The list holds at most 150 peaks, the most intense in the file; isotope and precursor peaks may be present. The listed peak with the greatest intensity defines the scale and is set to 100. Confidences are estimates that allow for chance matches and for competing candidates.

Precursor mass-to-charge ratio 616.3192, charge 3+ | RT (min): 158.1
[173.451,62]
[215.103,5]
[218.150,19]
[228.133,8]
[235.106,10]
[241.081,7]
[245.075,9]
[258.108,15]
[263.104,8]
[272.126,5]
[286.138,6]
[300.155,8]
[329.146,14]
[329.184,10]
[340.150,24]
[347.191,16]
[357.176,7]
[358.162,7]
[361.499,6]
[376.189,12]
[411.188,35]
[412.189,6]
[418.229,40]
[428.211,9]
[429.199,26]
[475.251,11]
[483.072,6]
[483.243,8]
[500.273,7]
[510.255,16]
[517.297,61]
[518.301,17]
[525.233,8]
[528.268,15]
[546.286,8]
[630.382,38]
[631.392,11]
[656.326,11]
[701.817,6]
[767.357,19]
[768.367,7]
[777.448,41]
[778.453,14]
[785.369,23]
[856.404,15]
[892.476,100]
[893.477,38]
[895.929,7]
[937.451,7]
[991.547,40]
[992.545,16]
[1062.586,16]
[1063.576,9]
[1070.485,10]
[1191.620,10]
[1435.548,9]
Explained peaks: {"218.150": "y2 +AK", "347.191": "y3 +E", "418.229": "y4 +A", "517.297": "y5 +V", "630.382": "y6 +L", "777.448": "y7 +F", "892.476": "y8 +D", "991.547": "y9 +V", "1062.586": "y10 +A", "1191.620": "y11 +E", "245.075": "b2 +ED", "358.162": "b3 +L", "429.199": "b4 +A", "528.268": "b5 +V", "656.326": "b6 +Q", "785.369": "b7 +E", "856.404": "b8 +A", "1070.485": "b10 +VD", "329.184": "y3-18", "500.273": "y5-17", "340.150": "b3-18", "411.188": "b4-18", "510.255": "b5-18", "767.357": "b7-18", "937.451": "b9-18", "215.103": "internal-VD", "228.133": "internal-VQ", "235.106": "internal-DF-28", "258.108": "internal-QE", "263.104": "internal-DF", "272.126": "internal-AEA", "286.138": "internal-AVD", "300.155": "internal-DLA", "329.146": "internal-QEA", "357.176": "internal-VQE", "376.189": "internal-DFL", "428.211": "internal-AVQE", "475.251": "internal-VDFL", "412.189": "b4-18 iso1", "518.301": "y5 iso1", "768.367": "b7-18 iso1", "778.453": "y7 iso1", "893.477": "y8 iso1", "992.545": "y9 iso1"}
Leading candidate: EDLAVQEAVDFLVAEAK
Confidence: 0.99
Not ruled out: none
Modifications: none
Chemical formula: C82H131N19O29
Monoisotopic mass: 1845.9360 Da
Precursor error: -0.1 ppm
Backbone bonds with an ion: 14 of 16
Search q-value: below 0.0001

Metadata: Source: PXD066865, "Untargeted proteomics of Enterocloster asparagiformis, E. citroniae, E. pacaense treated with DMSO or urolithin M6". Recorded for this sample: material: cell lysate; treatment: vehicle (DMSO); time: 4 h. For digestion, trypsin was used. The mass spectrometer used for acquisition was Orbitrap Fusion.